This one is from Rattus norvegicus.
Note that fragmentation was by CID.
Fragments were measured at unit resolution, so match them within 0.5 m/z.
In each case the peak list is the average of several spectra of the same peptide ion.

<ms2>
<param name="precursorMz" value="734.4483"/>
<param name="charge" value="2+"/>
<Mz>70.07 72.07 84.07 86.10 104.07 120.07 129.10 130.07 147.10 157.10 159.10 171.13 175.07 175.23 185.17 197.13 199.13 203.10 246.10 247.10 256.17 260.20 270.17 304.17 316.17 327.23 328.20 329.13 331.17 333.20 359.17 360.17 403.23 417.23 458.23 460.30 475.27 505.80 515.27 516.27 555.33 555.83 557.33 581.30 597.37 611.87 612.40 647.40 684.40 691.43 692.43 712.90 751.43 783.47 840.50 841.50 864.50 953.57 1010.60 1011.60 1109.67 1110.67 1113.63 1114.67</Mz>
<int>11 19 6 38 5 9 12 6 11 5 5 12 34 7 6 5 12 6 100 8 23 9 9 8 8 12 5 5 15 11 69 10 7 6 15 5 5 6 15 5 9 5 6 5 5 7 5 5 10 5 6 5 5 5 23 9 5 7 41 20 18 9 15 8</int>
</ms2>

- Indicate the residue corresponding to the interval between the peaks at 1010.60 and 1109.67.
  The spacing of 99.07 matches valine (V), whose residue mass is 99.07.

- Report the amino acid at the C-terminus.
  Arginine (R).

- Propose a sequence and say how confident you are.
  {"VVVTVADQVVVLAR": "99%"}

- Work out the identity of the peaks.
  86.10 (immonium L/I), 157.10 (y1-18), 171.13 (a2), 175.07 (y1), 199.13 (b2), 246.10 (y2), 270.17 (a3), 359.17 (y3), 360.17 (y3 isotope), 458.23 (y4), 557.33 (y5), 684.40 (b7), 953.57 (y9-17), 1010.60 (b10), 1011.60 (b10 isotope), 1109.67 (b11), 1110.67 (b11 isotope)

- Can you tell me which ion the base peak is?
  At m/z 246.10: y2, corresponding to the last 2 residues (AR), charge 1+.

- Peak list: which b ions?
  b2, b7, b10 and b11.

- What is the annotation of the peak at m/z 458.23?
  Ion y4 is the peak at m/z 458.23: the last 4 residues (VLAR), charge 1+.